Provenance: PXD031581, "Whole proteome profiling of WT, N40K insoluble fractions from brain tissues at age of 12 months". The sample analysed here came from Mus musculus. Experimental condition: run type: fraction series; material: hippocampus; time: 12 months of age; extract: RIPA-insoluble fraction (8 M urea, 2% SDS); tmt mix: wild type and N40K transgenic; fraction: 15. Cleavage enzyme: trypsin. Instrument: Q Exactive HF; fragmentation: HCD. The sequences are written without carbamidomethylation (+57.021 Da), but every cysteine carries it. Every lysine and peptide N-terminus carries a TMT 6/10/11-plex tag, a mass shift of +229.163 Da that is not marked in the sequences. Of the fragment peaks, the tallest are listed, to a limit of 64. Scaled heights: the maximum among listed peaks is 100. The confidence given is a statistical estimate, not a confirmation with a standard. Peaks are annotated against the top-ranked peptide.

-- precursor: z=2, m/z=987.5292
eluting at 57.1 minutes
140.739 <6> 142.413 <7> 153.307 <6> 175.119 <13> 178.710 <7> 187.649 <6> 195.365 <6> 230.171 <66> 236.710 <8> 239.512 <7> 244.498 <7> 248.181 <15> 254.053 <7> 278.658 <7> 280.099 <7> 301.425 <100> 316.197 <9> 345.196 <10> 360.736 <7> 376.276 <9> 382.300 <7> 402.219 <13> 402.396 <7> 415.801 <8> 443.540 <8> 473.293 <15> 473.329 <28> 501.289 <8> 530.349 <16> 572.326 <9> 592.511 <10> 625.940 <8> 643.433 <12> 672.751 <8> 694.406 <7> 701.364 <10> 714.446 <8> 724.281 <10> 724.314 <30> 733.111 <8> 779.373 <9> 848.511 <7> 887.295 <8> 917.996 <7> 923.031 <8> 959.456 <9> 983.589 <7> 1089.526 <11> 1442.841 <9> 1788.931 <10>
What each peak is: intact tag = 230.171; y2 = 473.329; y3 = 530.349; a3 = 473.293; b2 = 402.219; y4 = 643.433; b1 = 345.196; b5 = 701.364; b4 = 572.326; y1 = 376.276; b7 = 959.456; b3 = 501.289
Suggested sequence: DGVAEEEGTVDLGPK
Match confidence: 0.99
Precursor error: +4.0 ppm
Bond coverage: 10 of 14
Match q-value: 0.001
Protein: Liprin-alpha 4 (Ppfia4, B8QI36)
Stretches of unproven order: G8-D11